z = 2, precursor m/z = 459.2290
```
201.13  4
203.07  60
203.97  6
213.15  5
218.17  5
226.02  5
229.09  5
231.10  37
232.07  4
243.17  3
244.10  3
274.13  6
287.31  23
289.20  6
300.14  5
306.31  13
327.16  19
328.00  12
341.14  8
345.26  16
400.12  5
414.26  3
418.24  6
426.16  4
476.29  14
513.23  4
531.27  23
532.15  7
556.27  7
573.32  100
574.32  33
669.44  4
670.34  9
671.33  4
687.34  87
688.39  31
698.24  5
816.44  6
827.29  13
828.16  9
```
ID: TENPMAVR
Conf.: firm, 99%
Mods: none
Calculated mass: 916.4437 Da
Mass error: -0.2 ppm
Share of listed intensity explained: 74%
Bonds covered: 5 of 7
Precursor neutral mass: 916.443 Da
Peptide ends: one end was not made by the enzyme
Fragment ions: 274.13 is y(2), 476.29 is y(4), 573.32 is y(5), 287.31 is y(5)^2, 687.34 is y(6), 816.44 is y(7), 231.10 is b(2), 669.44 is y(6)-18, 670.34 is y(6)-17, 213.15 is b(2)-18, 327.16 is b(3)-18, 203.07 is a(2), 414.26 is a(4), 345.26 is y(3) or b(3), 574.32 is y(5) iso1, 671.33 is y(6)-17 iso1, 688.39 is y(6) iso1

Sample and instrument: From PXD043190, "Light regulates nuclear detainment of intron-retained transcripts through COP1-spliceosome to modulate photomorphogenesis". Sampled organism(s): Arabidopsis thaliana. Experimental condition: genotype: DCS5 overexpression (YFP tag); treatment: immunoprecipitation bait DCS5 (YFP tag). Proteins were subjected to digestion with trypsin. The peptide ions were fragmented by HCD; the mass spectrometer was Orbitrap Fusion. Fragment masses are of low resolution, good to about 0.5 m/z.